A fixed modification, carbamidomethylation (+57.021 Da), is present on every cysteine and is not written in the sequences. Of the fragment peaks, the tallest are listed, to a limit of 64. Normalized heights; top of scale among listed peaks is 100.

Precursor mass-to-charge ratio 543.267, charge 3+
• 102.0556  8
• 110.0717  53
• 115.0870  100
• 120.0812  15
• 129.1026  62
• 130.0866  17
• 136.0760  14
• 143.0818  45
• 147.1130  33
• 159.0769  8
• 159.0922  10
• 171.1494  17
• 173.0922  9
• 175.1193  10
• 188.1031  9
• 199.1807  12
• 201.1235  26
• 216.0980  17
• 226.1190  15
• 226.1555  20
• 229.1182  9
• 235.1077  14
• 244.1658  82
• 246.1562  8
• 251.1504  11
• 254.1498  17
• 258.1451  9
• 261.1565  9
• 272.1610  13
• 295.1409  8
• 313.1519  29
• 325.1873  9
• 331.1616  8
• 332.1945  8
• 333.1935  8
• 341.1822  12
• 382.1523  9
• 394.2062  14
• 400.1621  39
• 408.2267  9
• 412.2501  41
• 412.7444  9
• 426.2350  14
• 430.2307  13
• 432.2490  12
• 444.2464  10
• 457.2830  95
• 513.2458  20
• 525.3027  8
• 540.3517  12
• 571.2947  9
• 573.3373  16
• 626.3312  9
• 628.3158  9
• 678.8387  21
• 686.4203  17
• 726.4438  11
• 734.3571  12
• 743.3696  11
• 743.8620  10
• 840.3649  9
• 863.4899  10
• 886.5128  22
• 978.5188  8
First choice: (+43.01)-VETNYDHWKPAPK (99%)
Mods: carbamylation on the N-terminus
Elemental formula: C74H106N20O22
Theoretical neutral mass: 1626.7791 Da
Intensity explained: 46%
Backbone bonds with an ion: 9 of 12
From protein: N-acylethanolamine-hydrolyzing acid amidase (NAAA, Q02083)
Location: 284-296
Organism: Homo sapiens
Order not fixed by the main ion series: H7-W8, K9-A11
Identified fragments: y(1) (147.11) | y(2) (244.17) | y(5) (540.35) | y(7) (863.49) | y(7)^2+ (432.25) | y(8) (978.52) | y(9)^2+ (571.29) | y(10)^2+ (628.32) | y(11)^2+ (678.84) | b(1) (143.08) | y(1)-H2O (129.10) | y(1)-NH3 (130.09) | y(2)-H2O (226.16) | y(12)-H2O^2+ (734.36) | a(1) (115.09) | int. TN-CO (188.10) | int. TN (216.10) | imm(E) (102.06) | imm(H) (110.07) | imm(Y) (136.08) | imm(W) (159.09)

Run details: Sample source (organism): Homo sapiens. Recorded for this sample: material: liver tissue; method: LC-MS/MS, Q Exactive HF. Digestion was done with trypsin. These are HCD spectra.